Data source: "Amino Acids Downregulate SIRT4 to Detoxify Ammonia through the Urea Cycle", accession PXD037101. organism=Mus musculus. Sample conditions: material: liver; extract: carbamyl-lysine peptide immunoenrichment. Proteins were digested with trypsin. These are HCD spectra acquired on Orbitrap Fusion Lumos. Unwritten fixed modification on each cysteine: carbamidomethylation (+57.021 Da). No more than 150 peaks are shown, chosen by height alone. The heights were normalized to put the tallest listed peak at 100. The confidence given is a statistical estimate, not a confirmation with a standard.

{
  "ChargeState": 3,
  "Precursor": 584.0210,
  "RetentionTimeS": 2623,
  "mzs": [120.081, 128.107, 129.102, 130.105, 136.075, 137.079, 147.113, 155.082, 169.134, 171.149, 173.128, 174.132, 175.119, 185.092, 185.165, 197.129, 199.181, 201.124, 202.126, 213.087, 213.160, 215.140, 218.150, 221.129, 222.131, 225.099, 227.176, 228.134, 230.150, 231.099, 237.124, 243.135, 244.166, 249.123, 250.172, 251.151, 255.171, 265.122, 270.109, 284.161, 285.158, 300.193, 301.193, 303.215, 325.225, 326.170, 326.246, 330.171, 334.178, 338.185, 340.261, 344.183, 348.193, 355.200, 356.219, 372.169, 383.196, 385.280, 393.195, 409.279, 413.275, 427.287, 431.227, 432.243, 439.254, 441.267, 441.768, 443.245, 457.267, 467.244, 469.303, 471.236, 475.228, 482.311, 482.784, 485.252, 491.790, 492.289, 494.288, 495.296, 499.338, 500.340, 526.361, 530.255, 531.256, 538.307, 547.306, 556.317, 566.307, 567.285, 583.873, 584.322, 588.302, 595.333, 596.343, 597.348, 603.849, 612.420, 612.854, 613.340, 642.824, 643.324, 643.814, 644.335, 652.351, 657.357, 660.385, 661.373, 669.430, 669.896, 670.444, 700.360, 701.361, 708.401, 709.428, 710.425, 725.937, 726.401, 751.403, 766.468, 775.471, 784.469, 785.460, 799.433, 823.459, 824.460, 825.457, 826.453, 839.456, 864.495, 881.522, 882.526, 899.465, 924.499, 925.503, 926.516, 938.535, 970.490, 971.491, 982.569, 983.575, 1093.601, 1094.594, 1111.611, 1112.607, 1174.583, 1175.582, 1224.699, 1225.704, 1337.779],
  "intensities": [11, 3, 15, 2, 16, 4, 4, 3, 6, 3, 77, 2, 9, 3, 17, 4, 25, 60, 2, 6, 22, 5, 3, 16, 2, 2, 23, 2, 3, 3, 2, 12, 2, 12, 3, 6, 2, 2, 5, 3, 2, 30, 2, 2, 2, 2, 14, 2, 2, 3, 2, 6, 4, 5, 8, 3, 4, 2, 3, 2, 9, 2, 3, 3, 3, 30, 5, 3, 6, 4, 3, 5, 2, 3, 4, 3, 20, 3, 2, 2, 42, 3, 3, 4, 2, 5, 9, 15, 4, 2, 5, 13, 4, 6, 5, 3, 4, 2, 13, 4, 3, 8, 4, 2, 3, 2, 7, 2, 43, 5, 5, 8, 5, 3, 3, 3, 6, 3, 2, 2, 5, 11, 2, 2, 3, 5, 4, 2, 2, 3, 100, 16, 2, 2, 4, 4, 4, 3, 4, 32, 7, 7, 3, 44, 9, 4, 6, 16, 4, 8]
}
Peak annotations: 175.119: y1 | 303.215: y2 | 499.338: y4 | 250.172: y4++ | 612.420: y5 | 784.469: y7 | 881.522: y8 | 441.267: y8++ | 982.569: y9 | 491.790: y9++ | 1111.611: y10 | 1224.699: y11 | 612.854: y11++ | 1337.779: y12 | 725.937: y13++ | 775.471: y14++ | 201.124: b2 | 300.193: b3 | 413.275: b4 | 526.361: b5 | 482.311: y4-NH3 | 864.495: y8-NH3 | 482.784: y9-H2O++ | 1093.601: y10-H2O | 547.306: y10-H2O++ | 603.849: y11-H2O++ | 660.385: y12-H2O++ | 173.128: a2 | 385.280: a4 | 169.134: PV-CO internal | 185.092: PD-CO internal | 185.165: VI-CO internal | 197.129: PV internal | 199.181: IL-CO internal | 213.087: PD internal | 213.160: VI internal | 215.140: IE-CO internal | 227.176: IL internal | 231.099: ET internal | 243.135: IE internal | 270.109: PDG internal | 325.225: PVK internal | 326.170: IET-H2O internal | 326.246: VIL internal | 340.261: ILI internal | 344.183: IET internal | 356.219: LIE internal | 383.196: PDGI internal | 457.267: LIET internal | 469.303: ILIE internal | 174.132: a2 isotope | 202.126: b2 isotope | 301.193: b3 isotope | 441.768: y8++ isotope | 492.289: y9++ isotope | 500.340: y4 isotope | 882.526: y8 isotope | 983.575: y9 isotope | 1112.607: y10 isotope | 1225.704: y11 isotope
Proposed sequence: TVVILIETPDGIPVKR [99%]
Modifications: none; Matched intensity: 66%; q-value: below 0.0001; Organism: Mus musculus; Neutral mass: 1749.041 Da; Residues the ladder does not order: T1-V2, D10-G11, P13-V14